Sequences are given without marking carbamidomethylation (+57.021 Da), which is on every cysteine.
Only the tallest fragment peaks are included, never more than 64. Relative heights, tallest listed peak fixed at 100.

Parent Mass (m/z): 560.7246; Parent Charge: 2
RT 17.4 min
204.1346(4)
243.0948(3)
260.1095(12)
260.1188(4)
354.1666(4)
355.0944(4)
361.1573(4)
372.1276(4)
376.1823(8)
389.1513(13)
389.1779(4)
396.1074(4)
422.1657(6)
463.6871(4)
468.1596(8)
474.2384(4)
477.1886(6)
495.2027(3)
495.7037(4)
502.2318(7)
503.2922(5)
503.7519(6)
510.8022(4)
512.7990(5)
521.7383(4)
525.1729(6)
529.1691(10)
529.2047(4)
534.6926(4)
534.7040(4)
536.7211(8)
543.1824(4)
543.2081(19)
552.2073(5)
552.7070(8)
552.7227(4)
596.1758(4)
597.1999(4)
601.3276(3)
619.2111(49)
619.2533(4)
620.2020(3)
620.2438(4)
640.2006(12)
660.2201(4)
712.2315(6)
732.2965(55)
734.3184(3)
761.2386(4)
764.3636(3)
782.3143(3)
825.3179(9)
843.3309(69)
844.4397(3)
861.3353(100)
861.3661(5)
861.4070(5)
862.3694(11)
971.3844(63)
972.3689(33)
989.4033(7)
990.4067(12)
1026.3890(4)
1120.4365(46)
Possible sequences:
#1 MQELY(ph)GDGK: 0.99
Calculated monoisotopic mass: 1119.4308 Da
Error: +3.5 ppm
Explained intensity: 69%
Backbone bonds with an ion: 6 of 8
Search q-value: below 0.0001
Source protein: 17S U2 SnRNP complex component HTATSF1 (HTATSF1, O43719)
Taxon: Homo sapiens
Measured neutral mass: 1119.435 Da
Stretches of unproven order: G6-D7, G8-K9
Labelled peaks: 204.13 y2; 260.11 b2; 361.16 a3; 372.13 b3-NH3; 376.18 y4; 389.15 b3; 422.17 y7-H2O++; 474.24 a4; 495.20 y8++; 502.23 b4; 529.17 internal-LY(ph)GD; 543.18 internal-ELY(ph)G; 552.21 parent-NH3++; 619.21 y5; 732.30 y6; 843.33 y7-H2O; 861.34 y7; 971.38 y8-H2O; 972.37 y8-NH3; 989.40 y8; 1120.44 parent

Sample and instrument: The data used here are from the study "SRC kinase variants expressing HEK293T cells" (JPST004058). Derived from Homo sapiens. Experimental condition: strain: HEK293T; material: cell lysate; extract: TiO2 phosphopeptide enrichment. The protease used was trypsin.